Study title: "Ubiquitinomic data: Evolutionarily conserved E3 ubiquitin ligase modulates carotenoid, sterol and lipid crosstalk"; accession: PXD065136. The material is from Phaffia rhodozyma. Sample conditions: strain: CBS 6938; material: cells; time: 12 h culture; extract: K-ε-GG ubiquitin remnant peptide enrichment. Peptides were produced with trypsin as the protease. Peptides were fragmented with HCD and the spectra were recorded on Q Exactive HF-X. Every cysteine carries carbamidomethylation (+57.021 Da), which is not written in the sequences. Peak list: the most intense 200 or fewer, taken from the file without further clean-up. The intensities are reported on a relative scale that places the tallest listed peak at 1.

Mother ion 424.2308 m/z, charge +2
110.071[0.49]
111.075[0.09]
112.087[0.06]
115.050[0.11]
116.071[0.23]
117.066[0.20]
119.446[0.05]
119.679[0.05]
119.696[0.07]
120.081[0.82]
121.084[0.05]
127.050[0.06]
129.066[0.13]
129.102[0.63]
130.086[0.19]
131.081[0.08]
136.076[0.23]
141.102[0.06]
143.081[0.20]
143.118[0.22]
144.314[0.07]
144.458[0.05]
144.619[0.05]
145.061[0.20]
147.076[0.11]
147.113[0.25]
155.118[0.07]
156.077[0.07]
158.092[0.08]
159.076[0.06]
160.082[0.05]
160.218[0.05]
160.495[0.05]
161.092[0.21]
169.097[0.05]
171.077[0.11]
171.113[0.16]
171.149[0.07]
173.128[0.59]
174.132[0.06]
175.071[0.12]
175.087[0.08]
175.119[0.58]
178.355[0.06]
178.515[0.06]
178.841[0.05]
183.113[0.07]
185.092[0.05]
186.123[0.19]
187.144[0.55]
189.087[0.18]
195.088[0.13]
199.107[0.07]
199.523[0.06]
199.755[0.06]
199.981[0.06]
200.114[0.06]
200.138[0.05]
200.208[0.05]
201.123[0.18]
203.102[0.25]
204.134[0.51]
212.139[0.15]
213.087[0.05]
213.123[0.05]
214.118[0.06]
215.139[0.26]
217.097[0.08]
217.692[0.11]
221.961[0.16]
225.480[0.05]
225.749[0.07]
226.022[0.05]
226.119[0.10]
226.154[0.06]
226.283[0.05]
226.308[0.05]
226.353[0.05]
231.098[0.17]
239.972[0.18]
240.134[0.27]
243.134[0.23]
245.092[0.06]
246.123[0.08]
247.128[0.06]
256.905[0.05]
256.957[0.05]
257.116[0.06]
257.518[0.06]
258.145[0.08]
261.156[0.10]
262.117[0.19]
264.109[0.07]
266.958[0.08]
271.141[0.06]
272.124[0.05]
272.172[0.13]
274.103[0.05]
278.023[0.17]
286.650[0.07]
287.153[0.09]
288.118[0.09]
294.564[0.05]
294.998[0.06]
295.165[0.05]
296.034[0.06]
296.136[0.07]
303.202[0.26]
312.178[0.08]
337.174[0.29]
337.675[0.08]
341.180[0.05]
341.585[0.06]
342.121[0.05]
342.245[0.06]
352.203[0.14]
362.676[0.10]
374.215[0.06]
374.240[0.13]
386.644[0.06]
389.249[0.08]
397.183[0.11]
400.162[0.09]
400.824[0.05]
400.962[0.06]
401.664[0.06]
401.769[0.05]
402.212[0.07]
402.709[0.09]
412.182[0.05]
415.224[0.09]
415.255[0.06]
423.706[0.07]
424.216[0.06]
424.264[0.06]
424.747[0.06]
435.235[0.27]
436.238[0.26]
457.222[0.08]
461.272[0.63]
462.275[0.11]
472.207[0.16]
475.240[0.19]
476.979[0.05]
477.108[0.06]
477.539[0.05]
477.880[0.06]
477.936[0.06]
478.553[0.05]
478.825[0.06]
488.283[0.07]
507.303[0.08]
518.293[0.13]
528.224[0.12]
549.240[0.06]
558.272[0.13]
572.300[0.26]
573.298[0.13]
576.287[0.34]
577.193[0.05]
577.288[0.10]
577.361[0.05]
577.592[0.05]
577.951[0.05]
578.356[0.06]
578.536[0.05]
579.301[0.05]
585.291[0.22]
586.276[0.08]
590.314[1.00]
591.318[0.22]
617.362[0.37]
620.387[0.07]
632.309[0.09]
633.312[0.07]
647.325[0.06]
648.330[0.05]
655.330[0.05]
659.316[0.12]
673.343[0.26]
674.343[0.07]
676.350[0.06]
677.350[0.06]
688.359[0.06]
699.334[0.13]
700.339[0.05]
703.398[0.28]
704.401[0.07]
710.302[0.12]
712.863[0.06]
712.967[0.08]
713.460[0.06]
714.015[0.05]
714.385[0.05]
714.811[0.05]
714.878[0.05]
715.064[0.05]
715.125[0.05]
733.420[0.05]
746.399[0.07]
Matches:
  GSIESAVGK (very strong)
Monoisotopic mass: 846.4447 Da | Precursor error: +2.8 ppm | Bond coverage: 7 of 8 | Protein's organism: Phaffia rhodozyma | Neutral mass: 846.447 Da | Residues the ladder does not order: G1-S2
Interpreted peaks:
mz,ion
147.113,y1
204.134,y2
303.202,y3
374.240,y4
461.272,y5
590.314,y6
703.398,y7
352.203,y7(2+)
145.061,b2
258.145,b3
129.102,y1-H2O
130.086,y1-NH3
186.123,y2-H2O
572.300,y6-H2O
127.050,b2-H2O
240.134,b3-H2O
117.066,a2
415.224,precursor-H2O(2+)
288.118,int. ESA
462.275,y5 iso1
573.298,y6-H2O iso1
591.318,y6 iso1
704.401,y7 iso1